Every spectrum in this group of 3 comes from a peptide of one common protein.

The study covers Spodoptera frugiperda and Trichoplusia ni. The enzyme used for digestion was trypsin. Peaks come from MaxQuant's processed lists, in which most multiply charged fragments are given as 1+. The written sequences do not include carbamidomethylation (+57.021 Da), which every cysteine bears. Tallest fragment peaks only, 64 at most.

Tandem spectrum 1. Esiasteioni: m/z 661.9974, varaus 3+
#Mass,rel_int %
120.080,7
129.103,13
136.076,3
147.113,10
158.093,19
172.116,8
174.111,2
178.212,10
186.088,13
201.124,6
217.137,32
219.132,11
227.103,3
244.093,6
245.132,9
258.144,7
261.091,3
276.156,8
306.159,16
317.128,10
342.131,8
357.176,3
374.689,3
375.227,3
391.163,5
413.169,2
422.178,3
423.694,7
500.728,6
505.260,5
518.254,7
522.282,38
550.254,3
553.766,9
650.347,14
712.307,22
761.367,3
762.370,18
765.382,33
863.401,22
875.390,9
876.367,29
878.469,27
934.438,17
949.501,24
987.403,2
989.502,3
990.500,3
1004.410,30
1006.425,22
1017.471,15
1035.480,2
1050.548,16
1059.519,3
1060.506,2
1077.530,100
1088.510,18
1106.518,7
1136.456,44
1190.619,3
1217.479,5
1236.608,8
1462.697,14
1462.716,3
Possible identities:
* KQQHPEDATAIDQFVEK (99%)
Ion assignments: [(147.113, "y1"), (276.156, "y2"), (375.227, "y3"), (650.347, "y5"), (765.382, "y6"), (878.469, "y7"), (949.501, "y8"), (1050.548, "y9"), (1236.608, "y11"), (522.282, "b4"), (374.689, "b6^2"), (863.401, "b7"), (934.438, "b8"), (1035.480, "b9"), (518.254, "b9^2"), (1106.518, "b10"), (553.766, "b10^2"), (1462.697, "b13"), (129.103, "y1-H2O"), (258.144, "y2-H2O"), (120.080, "b2-H2O^2"), (505.260, "b4-NH3"), (423.694, "b7-NH3^2"), (1017.471, "b9-H2O"), (1088.510, "b10-H2O"), (342.131, "internal-PED"), (357.176, "internal-IDQ"), (391.163, "internal-DQF"), (413.169, "internal-PEDA")]

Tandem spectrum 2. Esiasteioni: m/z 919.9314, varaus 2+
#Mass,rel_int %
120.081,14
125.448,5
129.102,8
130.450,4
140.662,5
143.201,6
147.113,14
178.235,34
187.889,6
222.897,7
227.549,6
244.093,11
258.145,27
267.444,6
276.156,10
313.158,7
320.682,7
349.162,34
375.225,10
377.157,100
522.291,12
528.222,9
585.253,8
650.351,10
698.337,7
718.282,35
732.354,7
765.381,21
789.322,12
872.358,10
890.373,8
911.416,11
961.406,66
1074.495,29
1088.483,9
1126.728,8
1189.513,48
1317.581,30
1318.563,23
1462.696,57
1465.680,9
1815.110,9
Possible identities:
* (-17.03)-QQHPEDATAIDQFVEK (99%)
Ion assignments: [(147.113, "y1"), (276.156, "y2"), (375.225, "y3"), (522.291, "y4"), (650.351, "y5"), (765.381, "y6"), (1462.696, "y13"), (377.157, "b3"), (718.282, "b6"), (789.322, "b7"), (890.373, "b8"), (961.406, "b9"), (1074.495, "b10"), (1189.513, "b11"), (1317.581, "b12"), (129.102, "y1-H2O"), (258.145, "y2-H2O"), (585.253, "b5-H2O"), (872.358, "b8-H2O"), (349.162, "a3"), (911.416, "parent-NH3^2"), (244.093, "internal-DQ"), (120.081, "imm(F)")]

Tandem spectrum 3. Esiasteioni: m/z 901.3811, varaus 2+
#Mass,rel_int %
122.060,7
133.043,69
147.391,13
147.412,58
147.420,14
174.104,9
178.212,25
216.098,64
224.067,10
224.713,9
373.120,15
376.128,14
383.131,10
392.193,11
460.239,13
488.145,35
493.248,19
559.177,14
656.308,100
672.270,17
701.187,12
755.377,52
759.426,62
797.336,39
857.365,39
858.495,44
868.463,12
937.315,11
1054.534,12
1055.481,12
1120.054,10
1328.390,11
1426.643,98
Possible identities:
* TNCPDCDALVYTNMK (99%)
Ion assignments: [(392.193, "y3"), (493.248, "y4"), (656.308, "y5"), (755.377, "y6"), (868.463, "y7"), (1054.534, "y9"), (1426.643, "y12"), (216.098, "b2"), (376.128, "b3"), (373.120, "internal-CPD"), (488.145, "internal-PDCD"), (672.270, "internal-PDCDAL"), (133.043, "imm(C(cam))")]

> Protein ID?
Zinc finger protein ZPR1-like (LOC113507437, A0A7E5WYZ7, Trichoplusia ni).

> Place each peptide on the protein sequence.
KQQHPEDATAIDQFVEK (139-155), QQHPEDATAIDQFVEK (140-155), TNCPDCDALVYTNMK (246-260).

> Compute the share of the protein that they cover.
Together they cover 32 out of 469 residues (7%).